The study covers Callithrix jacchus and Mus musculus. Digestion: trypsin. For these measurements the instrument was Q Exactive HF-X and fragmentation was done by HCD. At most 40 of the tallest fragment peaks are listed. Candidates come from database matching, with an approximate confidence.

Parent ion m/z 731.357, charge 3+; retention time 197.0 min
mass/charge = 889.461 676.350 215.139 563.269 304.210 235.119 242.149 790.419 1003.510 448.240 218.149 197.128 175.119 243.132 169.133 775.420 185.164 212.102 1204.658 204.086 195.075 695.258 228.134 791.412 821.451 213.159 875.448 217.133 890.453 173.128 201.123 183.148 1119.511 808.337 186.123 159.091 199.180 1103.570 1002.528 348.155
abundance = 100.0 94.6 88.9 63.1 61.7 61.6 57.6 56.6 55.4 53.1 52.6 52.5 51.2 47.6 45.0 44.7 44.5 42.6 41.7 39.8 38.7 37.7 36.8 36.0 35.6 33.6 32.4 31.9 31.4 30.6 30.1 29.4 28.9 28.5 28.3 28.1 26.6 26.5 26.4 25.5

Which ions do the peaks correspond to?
{"218.149": "y2+ +AK", "448.240": "y4+ +TE", "563.269": "y5+ +D", "676.350": "y6+ +L", "775.420": "y7+ +V", "889.461": "y8+ +N", "1002.528": "y9+ +I", "1204.658": "y11+ +TT", "212.102": "b2+ +NP", "201.123": "y2-NH3+", "195.075": "b2-NH3+", "808.337": "b7-NH3+"}

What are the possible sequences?
NPSEYPHYTTINVLDTEAK (99%)

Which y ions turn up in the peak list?
y2, y4, y5, y6, y7, y8, y9 and y11.

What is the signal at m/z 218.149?
m/z 218.149, ion y2+, the last 2 residues (AK), charge 1+.